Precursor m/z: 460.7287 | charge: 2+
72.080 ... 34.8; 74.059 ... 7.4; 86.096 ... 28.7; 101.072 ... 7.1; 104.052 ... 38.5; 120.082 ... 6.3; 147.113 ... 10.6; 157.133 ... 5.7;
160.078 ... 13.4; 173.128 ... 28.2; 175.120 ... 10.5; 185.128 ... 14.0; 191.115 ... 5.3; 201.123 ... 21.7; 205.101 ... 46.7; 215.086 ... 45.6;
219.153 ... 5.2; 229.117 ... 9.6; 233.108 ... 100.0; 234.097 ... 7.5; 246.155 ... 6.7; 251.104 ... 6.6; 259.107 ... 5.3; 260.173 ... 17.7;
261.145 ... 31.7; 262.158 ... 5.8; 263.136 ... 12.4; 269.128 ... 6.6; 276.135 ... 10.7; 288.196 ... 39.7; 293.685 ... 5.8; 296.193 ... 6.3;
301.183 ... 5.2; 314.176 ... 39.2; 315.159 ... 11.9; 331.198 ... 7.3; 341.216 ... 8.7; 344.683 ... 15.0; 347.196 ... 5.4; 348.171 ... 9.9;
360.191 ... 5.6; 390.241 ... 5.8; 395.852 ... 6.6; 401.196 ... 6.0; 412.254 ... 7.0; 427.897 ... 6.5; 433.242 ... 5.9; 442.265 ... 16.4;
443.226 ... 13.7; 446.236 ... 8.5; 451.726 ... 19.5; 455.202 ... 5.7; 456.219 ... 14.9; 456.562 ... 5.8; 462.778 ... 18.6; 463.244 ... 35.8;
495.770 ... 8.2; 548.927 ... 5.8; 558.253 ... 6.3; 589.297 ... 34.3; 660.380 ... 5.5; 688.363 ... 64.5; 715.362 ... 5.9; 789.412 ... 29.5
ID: MTVEGDLR
Confidence: probable, 90%
Modifications: none | Theoretical neutral mass: 919.4433 Da | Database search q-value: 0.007 | From protein: Small ribosomal subunit protein uS13 (rpsM, G4STJ7) | Protein positions: 63-70 | Organism: Methylotuvimicrobium alcaliphilum | Neutral mass: 919.443 Da | Order taken from the database: E4-L7
Matched peaks: y6 = 688.363; a2 = 205.101; b2-H2O = 215.086; imm. M = 104.052; imm. V = 72.080; y5 = 589.297; y7 = 789.412; imm. L/I = 86.096; precursor-H2O^2 = 451.726; y6^2 = 344.683; y4-NH3 = 443.226; y1 = 175.120; imm. T = 74.059

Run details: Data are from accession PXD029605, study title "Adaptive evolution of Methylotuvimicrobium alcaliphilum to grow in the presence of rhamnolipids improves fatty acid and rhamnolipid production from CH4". The sample comes from Methylotuvimicrobium alcaliphilum 20Z. enzyme=trypsin. The experiment used 6550 iFunnel Q-TOF LC/MS as its mass spectrometer.